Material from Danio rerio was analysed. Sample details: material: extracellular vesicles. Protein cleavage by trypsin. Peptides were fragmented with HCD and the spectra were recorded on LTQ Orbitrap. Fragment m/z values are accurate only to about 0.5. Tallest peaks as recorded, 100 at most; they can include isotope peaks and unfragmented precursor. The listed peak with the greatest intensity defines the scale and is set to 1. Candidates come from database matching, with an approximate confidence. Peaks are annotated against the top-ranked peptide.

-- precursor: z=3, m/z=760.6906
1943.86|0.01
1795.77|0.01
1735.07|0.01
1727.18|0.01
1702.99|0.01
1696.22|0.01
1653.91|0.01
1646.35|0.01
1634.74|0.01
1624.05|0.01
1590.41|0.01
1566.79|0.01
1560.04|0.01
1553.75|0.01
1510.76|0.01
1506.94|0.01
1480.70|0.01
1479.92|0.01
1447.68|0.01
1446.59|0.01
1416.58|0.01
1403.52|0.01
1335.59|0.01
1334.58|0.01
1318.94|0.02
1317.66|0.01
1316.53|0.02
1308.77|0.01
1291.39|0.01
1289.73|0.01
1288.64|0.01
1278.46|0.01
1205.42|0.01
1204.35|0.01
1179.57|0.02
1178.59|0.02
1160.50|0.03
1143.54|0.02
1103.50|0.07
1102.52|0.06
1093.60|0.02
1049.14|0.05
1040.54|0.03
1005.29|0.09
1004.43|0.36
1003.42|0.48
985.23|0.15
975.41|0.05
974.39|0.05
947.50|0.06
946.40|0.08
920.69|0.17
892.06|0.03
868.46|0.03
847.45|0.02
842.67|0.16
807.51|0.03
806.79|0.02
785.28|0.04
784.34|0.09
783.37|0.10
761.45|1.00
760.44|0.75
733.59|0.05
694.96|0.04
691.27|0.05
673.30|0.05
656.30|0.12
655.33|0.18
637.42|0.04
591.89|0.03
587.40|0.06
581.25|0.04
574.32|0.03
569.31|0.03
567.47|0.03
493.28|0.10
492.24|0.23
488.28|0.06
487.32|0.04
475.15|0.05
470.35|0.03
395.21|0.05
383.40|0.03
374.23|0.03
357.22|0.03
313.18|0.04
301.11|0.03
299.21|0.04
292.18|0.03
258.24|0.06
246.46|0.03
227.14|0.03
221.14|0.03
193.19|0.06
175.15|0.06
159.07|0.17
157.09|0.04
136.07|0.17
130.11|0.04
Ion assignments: 175.15 y1 | 395.21 y3 | 492.24 y4 | 655.33 y5 | 783.37 y6 | 946.40 y7 | 1003.42 y8 | 1102.52 y9 | 1288.64 y10 | 847.45 y14++ | 157.09 b2 | 357.22 b4 | 488.28 b5 | 587.40 b6 | 1178.59 b11 | 1334.58 b13 | 475.15 y4-NH3 | 227.14 b3-NH3 | 470.35 b5-H2O | 569.31 b6-H2O | 974.39 b10-H2O | 1160.50 b11-H2O | 1316.53 b13-H2O | 136.07 imm. Y | 159.07 imm. W | 493.28 y4 isotope | 1004.43 y8 isotope | 1289.73 y10 isotope | 1317.66 b13-H2O isotope | 1335.59 b13 isotope
Shortlist:
1. VGSIMVSC[Carbamidomethyl]GTWVGYQYPGYR	very strong
PTMs: carbamidomethylation on C8
Molecular formula: C103H150N26O29S2
Error: -0.2 ppm
Share of listed intensity explained: 39%
Bonds covered: 13 of 19
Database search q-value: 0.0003
Taxon: Danio rerio
Observed mass: 2279.050 Da
Residues whose order the peaks leave open: V1-G2, S3-I4, S7-T10, G18-Y19